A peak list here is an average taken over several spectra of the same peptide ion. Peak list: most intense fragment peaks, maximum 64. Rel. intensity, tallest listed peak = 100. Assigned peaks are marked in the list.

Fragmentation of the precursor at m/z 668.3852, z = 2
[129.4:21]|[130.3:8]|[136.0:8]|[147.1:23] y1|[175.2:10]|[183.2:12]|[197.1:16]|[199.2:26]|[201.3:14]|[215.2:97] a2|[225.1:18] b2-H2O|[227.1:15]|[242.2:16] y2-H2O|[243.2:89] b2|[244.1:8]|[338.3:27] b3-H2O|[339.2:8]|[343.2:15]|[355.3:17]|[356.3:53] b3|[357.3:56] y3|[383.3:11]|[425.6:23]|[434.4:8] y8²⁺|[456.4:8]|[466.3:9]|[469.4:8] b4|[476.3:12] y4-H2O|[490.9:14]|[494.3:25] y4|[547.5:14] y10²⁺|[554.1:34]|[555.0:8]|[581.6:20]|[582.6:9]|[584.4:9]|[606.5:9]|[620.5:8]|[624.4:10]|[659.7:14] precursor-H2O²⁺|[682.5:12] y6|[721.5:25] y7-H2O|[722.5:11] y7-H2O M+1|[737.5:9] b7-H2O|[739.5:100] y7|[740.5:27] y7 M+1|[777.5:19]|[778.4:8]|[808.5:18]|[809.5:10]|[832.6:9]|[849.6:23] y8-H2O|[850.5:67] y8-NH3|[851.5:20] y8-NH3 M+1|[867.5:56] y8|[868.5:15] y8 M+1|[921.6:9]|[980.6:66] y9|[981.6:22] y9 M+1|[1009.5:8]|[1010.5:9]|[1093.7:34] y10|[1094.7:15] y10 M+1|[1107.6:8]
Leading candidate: EILLQGTSHPLK
Est. probability: 0.99
Lower-ranked matches: none
PTMs: none
Chemical formula: C60H102N16O18
Matched intensity: 68%

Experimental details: The origin of the sample is Zea mays. Note that fragmentation was by HCD. Expect fragment mass errors of up to 0.5 m/z.